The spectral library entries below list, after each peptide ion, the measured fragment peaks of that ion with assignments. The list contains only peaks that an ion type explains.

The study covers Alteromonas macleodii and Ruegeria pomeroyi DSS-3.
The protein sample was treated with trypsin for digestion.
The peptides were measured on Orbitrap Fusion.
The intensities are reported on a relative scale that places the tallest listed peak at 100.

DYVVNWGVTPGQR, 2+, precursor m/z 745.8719
159.091	6	immonium W
171.149	5	internal VV-CO
175.119	11	y1
199.144	4	internal VV
214.118	5	internal VN
235.144	3	internal YV-CO
251.102	73	a2
263.138	3	internal YV
273.134	5	internal NW-CO
279.097	100	b2
283.141	4	internal PGQ
301.128	7	internal NW
313.186	6	internal VVN
350.171	3	a3
358.150	4	internal NWG
378.165	54	b3
440.227	17	y4-NH3
457.252	51	y4
477.234	5	b4
541.274	4	y5-NH3
558.299	36	y5
657.367	13	y6
714.388	83	y7
737.357	5	precursor-NH3^2
760.327	3	b6-NH3
777.356	3	b6
817.350	3	b7-NH3
900.467	40	y8
997.485	7	y9-NH3
1014.510	64	y9
1096.555	6	y10-NH3
1113.578	37	y10
1212.646	5	y11
How sure: 99%